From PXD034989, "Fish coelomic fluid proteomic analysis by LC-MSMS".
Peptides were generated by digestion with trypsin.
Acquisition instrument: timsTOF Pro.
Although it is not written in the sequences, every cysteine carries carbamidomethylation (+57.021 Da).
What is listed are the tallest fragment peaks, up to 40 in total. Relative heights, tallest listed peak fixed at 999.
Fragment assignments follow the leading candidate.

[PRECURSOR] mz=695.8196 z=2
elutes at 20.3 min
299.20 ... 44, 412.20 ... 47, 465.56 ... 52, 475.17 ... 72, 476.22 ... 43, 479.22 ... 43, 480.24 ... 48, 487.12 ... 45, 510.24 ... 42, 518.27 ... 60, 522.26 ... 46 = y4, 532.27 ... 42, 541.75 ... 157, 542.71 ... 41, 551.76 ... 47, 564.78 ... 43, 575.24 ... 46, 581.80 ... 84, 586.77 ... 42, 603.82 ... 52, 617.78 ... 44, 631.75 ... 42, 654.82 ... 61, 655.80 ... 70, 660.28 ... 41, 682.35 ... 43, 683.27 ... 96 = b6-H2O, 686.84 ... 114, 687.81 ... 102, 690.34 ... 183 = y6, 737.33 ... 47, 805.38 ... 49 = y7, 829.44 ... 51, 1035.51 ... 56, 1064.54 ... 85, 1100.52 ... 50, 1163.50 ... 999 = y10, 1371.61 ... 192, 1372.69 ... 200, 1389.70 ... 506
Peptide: QVPNM[+15.9949]DPAM[+15.9949]VEK (0.90)
Mods: oxidation on M5 and oxidation on M9
Chemical formula: C57H95N15O21S2
Calculated mass: 1389.6268 Da
Precursor error: -1.6 ppm
Share of listed intensity explained: 33%
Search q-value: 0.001
Neutral mass: 1389.625 Da